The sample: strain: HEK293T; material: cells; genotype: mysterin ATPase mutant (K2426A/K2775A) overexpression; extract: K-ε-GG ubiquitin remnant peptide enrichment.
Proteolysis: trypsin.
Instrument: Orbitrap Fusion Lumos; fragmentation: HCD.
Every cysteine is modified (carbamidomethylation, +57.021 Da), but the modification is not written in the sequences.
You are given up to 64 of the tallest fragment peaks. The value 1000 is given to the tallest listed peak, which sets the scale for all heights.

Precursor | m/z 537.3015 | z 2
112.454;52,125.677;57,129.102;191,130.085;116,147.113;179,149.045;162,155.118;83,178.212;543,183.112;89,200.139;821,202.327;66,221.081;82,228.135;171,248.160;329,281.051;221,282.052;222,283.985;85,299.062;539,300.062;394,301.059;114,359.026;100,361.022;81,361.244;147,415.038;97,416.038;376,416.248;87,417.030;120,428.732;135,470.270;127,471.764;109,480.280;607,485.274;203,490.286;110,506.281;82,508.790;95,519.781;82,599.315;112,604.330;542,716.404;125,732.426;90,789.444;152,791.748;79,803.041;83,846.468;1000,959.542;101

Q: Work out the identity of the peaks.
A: y1 at 147.113, y2 at 248.160, y3 at 361.244, y4 at 490.286, y5 at 604.330, y6 at 846.468, y7 at 959.542, y7^2 at 480.280, b2 at 228.135, b3 at 470.270, y1-H2O at 129.102, y1-NH3 at 130.085, y7-NH3^2 at 471.764, a2 at 200.139, int(LK[+114.0429]NE) at 599.315

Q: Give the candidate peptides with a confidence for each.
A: NLK[+114.0429]NEITK
Assignment confidence: confident
Other candidates: none close

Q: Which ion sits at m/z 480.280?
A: m/z 480.280 corresponds to y7^2, i.e. the last 7 residues (LKNEITK), charge 2+.

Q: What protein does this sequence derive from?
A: Coatomer subunit alpha (COPA, P53621), residues 439 to 446.

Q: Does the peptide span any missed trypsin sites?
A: No.

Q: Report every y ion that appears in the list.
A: y1, y2, y3, y4, y5, y6 and y7.